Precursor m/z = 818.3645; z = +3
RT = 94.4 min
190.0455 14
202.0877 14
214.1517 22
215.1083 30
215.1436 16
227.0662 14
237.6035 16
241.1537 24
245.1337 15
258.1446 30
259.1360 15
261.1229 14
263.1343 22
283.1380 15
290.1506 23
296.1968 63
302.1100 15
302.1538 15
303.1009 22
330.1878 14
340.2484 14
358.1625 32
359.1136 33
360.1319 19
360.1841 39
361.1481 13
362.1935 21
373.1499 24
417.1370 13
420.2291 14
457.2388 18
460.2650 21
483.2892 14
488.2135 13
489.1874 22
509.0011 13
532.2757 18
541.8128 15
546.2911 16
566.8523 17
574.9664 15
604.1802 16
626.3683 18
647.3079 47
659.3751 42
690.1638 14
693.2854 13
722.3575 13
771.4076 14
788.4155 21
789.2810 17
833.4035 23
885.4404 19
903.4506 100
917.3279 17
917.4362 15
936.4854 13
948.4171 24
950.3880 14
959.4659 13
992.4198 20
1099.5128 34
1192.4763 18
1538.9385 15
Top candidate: YPVVSIEDPFDQDDWDAWQK, 90%
Formula: C113H153N25O37
Calculated monoisotopic mass: 2452.0859 Da
Precursor mass error: -5.8 ppm
Explained intensity: 36%
Observed mass: 2452.072 Da
Peptide ends: one end was not made by the enzyme
Order not fixed by the main ion series: Y1-P2, V3-S5, P9-D13, D16-K20
Peak identities:
mz,ion
903.45,b8
296.20,internal PVV
647.31,y5
659.38,b6
358.16,internal IED
258.14,y2-NH3
948.42,y7
373.15,internal WDA
833.40,y6
788.42,b7
885.44,b8-H2O
546.29,b5
261.12,b2
488.21,internal PFDQ
417.14,internal DDW

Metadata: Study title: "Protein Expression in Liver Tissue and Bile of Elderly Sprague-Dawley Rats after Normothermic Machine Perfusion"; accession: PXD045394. The sample comes from Rattus norvegicus. The sample: strain: Sprague-Dawley; material: liver tissue. Proteins were proteolysed with trypsin. The measurements were made on impact II.